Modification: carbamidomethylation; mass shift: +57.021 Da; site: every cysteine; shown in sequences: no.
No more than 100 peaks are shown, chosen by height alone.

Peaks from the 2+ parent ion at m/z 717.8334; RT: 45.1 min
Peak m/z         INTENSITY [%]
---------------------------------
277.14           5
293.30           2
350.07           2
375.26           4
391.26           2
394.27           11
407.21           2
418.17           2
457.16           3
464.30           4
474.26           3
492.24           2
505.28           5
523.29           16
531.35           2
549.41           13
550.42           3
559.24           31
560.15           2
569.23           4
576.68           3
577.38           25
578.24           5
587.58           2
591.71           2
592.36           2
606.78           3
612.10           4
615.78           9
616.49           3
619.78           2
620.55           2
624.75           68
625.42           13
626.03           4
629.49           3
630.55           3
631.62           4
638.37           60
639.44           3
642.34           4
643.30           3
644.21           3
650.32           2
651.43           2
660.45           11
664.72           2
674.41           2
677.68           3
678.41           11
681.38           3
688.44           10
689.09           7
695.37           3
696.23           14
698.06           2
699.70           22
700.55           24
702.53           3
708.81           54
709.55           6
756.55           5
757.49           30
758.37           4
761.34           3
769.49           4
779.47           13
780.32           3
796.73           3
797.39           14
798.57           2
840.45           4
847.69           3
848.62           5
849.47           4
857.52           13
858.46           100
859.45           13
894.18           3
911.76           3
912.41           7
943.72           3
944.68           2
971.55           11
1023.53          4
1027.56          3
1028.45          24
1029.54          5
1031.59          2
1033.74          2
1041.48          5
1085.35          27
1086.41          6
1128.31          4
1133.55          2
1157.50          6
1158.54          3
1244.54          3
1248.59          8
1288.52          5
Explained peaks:
644.21 → y_5
757.49 → y_6 +L
858.46 → y_7 +T
971.55 → y_8 +I
1028.45 → y_9 +G
1085.35 → y_10 +G
1248.59 → y_11 +Y
624.75 → y_11++
350.07 → b_3 +GEY
407.21 → b_4 +G
464.30 → b_5 +G
577.38 → b_6 +I
678.41 → b_7 +T
840.45 → y_7-H2O
559.24 → b_6-H2O
660.45 → b_7-H2O
549.41 → a_6
708.81 → p-H2O++
560.15 → b_6-H2O isotope
578.24 → b_6 isotope
758.37 → y_6 isotope
859.45 → y_7 isotope
1029.54 → y_9 isotope
1086.41 → y_10 isotope
Ranking: {"GEYGGITLDESCK[+6.0201]": 0.99}
PTMs: a heavy SILAC label on K13 | Elemental formula: C53[13C]6H93N15O24S | Intensity explained: 52% | Bond coverage: 7 of 12 | Protein's organism: Saccharomyces cerevisiae | Order not fixed by the main ion series: G1-E2, D9-K13

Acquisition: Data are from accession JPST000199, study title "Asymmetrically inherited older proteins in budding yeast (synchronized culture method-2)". Material from Saccharomyces cerevisiae was analysed. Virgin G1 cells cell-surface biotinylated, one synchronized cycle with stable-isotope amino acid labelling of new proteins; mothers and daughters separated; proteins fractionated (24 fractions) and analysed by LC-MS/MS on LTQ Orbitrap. Experimental condition: run type: fraction series; material: mother cells; time: one synchronized cell cycle from virgin G1 cells; fraction: 2. The proteins were cleaved with trypsin. Source instrument: LTQ Orbitrap. Fragments were measured at unit resolution, so match them within 0.5 m/z.